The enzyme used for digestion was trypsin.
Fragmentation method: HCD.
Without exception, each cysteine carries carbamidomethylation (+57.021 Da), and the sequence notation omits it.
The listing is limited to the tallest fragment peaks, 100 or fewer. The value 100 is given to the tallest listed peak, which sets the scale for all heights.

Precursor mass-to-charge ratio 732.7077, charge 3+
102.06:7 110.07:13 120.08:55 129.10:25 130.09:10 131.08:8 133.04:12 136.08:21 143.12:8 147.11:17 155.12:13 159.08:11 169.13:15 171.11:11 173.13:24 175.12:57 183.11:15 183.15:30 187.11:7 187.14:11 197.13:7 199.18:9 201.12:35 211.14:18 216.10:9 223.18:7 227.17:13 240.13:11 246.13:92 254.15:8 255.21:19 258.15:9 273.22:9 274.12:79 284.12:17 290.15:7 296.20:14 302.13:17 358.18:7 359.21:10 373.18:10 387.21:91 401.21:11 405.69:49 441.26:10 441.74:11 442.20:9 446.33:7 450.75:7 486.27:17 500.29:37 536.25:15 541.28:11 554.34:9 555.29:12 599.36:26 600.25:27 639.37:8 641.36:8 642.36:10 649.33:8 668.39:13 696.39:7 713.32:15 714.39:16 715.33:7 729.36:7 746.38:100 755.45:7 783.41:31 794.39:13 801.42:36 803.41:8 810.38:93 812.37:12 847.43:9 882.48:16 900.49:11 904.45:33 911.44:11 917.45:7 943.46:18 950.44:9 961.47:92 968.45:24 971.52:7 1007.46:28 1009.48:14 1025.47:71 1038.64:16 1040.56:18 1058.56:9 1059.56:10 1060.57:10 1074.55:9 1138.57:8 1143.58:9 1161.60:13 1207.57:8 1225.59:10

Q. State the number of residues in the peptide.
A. Number of residues: 20.

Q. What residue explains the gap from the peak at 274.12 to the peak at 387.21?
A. The gap comes to 113.09. The residue that fits is leucine or isoleucine (L/I), residue mass 113.08.

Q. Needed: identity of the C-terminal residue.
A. Residue: arginine (R).

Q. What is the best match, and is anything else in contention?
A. CLLLVDSVASLGGTPLYM[Oxidation]DR
Conf.: secure

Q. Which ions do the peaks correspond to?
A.
175.12,y1
290.15,y2
600.25,y4
713.32,y5
810.38,y6
405.69,y6²⁺
911.44,y7
968.45,y8
1025.47,y9
1138.57,y10
1225.59,y11
274.12,b2
387.21,b3
500.29,b4
599.36,b5
714.39,b6
801.42,b7
900.49,b8
971.52,b9
1058.56,b10
536.25,y4-CH4SO
649.33,y5-CH4SO
746.38,y6-CH4SO
904.45,y8-CH4SO
950.44,y8-H2O
961.47,y9-CH4SO
1007.46,y9-H2O
1161.60,y11-CH4SO
1207.57,y11-H2O
783.41,b7-H2O
882.48,b8-H2O
1040.56,b10-H2O
133.04,a1
246.13,a2
359.21,a3
131.08,int(AS-CO)
143.12,int(VA-CO)
159.08,int(AS)
171.11,int(VA)
173.13,int(SL-CO)
183.11,int(SL-H2O)
183.15,int(PL-CO)
187.11,int(SV)
199.18,int(LL-CO)
201.12,int(SL)
211.14,int(PL)
216.10,int(GGT)
227.17,int(LL)
240.13,int(SVA-H2O)
258.15,int(SVA)
284.12,int(VDS-H2O)
302.13,int(VDS)
136.08,imm. Y
1059.56,b10 M+1
1060.57,b10 M+2

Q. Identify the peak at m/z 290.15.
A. What appears at m/z 290.15 is y2, namely the last 2 residues (DR), charge 1+.

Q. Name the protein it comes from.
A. Alanine--glyoxylate aminotransferase (AGXT, P21549), residues 178 to 197.

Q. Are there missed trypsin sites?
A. The peptide contains none.

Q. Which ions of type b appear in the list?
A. b2, b3, b4, b5, b6, b7, b8, b9 and b10.